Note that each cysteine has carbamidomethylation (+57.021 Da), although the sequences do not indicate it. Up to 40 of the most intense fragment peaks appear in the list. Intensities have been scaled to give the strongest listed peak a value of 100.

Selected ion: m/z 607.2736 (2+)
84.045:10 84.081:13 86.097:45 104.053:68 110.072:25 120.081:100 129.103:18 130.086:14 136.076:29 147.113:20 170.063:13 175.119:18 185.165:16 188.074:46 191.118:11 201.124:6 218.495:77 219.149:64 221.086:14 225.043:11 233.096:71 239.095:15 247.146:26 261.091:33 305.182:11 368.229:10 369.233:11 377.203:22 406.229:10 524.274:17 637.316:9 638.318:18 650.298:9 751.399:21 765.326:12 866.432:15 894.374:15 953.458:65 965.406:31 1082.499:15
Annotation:
* 147.113 = y1 +K
* 377.203 = y3 +TE
* 524.274 = y4 +F
* 638.318 = y5 +N
* 751.399 = y6 +L
* 866.432 = y7 +D
* 953.458 = y8 +S
* 1082.499 = y9 +E
* 261.091 = b2 +ME
* 129.103 = y1-H2O
* 130.086 = y1-NH3
* 233.096 = a2
* 84.045 = E-H2O immonium
* 84.081 = K-NH3 immonium
* 86.097 = L/I immonium
* 104.053 = M immonium
* 120.081 = F immonium
Peptide call: MESDLNFTEK, probability 0.99
Modifications: none
Elemental formula: C51H80N12O20S
Calculated mass: 1212.5333 Da
Precursor mass error: -0.5 ppm
Explained intensity: 54%
Protein match: AT14585p (mil, Q9VAZ1)
Protein positions: 20-29
Order taken from the database: T8-E9

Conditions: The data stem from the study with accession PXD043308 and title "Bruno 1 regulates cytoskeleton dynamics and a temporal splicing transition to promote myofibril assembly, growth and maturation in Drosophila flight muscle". This sample is of Drosophila melanogaster origin. Sample conditions: material: flight muscle. Proteolytic enzyme: trypsin. Spectra were acquired by HCD fragmentation; the instrument was Q Exactive HF.